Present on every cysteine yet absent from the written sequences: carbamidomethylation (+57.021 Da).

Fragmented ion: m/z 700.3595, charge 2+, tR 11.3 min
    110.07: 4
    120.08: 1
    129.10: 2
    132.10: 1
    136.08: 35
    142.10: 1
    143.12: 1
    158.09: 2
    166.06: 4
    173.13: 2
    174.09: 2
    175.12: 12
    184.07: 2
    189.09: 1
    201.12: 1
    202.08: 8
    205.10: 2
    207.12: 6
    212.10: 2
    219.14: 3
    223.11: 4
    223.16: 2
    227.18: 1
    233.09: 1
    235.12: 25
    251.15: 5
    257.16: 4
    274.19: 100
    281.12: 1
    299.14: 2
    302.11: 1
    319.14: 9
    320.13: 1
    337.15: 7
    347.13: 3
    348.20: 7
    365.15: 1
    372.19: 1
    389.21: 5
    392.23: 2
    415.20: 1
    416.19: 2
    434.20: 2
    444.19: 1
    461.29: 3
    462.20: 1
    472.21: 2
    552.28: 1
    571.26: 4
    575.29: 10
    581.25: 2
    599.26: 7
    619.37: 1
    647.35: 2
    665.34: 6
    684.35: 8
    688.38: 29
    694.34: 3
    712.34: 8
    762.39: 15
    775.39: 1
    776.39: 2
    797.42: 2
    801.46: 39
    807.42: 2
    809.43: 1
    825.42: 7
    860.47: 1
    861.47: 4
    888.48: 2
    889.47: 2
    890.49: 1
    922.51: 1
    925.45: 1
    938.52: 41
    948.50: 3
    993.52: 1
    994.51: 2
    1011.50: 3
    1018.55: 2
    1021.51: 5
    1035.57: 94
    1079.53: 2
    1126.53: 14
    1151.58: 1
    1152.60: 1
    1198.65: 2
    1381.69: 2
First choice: GGSYPHLLWDVR (0.99)
Modifications: none | Calculated mass: 1398.7044 Da | Error: +0.0 ppm | Intensity explained: 84% | Bond coverage: 9 of 11 | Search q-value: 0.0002 | Precursor neutral mass: 1398.704 Da
Fragment assignments: 110.07 (Imm-H) | 136.08 (Imm-Y) | 158.09 (y1-NH3) | 174.09 (a3) | 175.12 (y1) | 184.07 (b3-H2O) | 202.08 (b3) | 207.12 (internal PH-CO) | 227.18 (internal LL) | 235.12 (internal PH) | 257.16 (y2-NH3) | 274.19 (y2) | 302.11 (internal WD) | 337.15 (a4) | 347.13 (b4-H2O) | 348.20 (internal PHL) | 365.15 (b4) | 372.19 (y3-NH3) | 389.21 (y3) | 392.23 (y6-H2O^2+) | 415.20 (internal LWD) | 434.20 (a5) | 444.19 (b5-H2O) | 461.29 (internal PHLL) | 462.20 (b5) | 571.26 (a6) | 575.29 (y4) | 581.25 (b6-H2O) | 599.26 (b6) | 684.35 (a7) | 688.38 (y5) | 712.34 (b7) | 762.39 (internal PHLLWD) | 797.42 (a8) | 801.46 (y6) | 807.42 (b8-H2O) | 825.42 (b8) | 938.52 (y7) | 1011.50 (b9) | 1018.55 (y8-NH3) | 1035.57 (y8) | 1126.53 (b10)

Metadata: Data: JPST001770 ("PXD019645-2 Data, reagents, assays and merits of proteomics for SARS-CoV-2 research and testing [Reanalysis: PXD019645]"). The digestion used trypsin. Run on Orbitrap Fusion Lumos.